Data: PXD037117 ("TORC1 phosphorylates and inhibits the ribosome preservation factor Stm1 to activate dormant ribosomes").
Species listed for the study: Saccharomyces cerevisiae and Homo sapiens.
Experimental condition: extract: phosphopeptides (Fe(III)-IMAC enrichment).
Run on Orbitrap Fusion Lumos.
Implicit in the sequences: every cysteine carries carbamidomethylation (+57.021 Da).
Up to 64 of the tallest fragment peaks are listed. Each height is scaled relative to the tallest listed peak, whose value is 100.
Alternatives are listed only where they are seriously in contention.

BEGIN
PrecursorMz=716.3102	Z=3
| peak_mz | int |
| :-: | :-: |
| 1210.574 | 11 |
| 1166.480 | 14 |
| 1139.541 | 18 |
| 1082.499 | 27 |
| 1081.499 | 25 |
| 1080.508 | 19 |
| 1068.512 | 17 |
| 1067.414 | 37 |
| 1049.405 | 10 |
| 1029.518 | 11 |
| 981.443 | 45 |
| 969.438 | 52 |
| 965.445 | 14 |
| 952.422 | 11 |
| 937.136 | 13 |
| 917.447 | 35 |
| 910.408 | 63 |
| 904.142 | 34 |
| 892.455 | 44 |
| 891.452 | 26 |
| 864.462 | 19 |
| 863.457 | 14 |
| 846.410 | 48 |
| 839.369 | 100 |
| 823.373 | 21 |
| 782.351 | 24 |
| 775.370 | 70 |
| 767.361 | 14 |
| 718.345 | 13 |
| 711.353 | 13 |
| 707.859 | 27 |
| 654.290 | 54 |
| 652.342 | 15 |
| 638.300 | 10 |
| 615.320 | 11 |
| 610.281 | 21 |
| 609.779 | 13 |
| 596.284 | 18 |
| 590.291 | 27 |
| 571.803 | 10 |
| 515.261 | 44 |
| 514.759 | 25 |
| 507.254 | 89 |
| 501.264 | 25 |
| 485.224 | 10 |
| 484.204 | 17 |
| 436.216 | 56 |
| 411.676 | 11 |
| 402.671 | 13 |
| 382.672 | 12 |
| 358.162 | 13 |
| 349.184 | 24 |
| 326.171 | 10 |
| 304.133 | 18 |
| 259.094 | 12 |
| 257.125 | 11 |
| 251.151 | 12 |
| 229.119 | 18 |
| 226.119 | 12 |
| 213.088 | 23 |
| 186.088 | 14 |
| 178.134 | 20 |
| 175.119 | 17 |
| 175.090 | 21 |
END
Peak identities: y1 +R at 175.119, y3 +SS at 349.184, y4 +S at 436.216, y5 +A at 507.254, y6 +M[+15.9949] at 654.290, y7 +Q at 782.351, y8 +G at 839.369, y9 +A at 910.408, y10 +A at 981.443, y11 +V at 1080.508, b3 +AMT at 304.133, b9 at 1067.414, b10 +V at 1166.480, y6-CH4SO at 590.291, y7-CH4SO at 718.345, y7-H2O++ at 382.672, y8-CH4SO at 775.370, y8-NH3++ at 411.676, y9-CH4SO at 846.410, y10-CH4SO at 917.447, b7-H3PO4 at 711.353, b9-H3PO4 at 969.438, b9-H2O at 1049.405, b10-H3PO4 at 1068.512, b11-H3PO4 at 1139.541, b12-H3PO4 at 1210.574, int. GQ at 186.088, int. PQ at 226.119, int. EV at 229.119, int. AGQ at 257.125, int. EE at 259.094, int. EEV at 358.162, int. PQEE at 484.204, y11 M+1 at 1081.499, y11 M+2 at 1082.499
Sequence: AMTLS[+79.9663]PQEEVAAGQM[+15.9949]ASSSR
Estimated confidence: confident, 98%
Modified residues: phosphorylation on S5 and oxidation on M15 | Elemental formula: C82H140N25O36PS2 | Theoretical neutral mass: 2145.9072 Da | Precursor error: +0.7 ppm | Cleavages seen: 11 of 19 | Neutral mass: 2145.909 Da | Order not shown by the fragments: A1-T3, L4-E9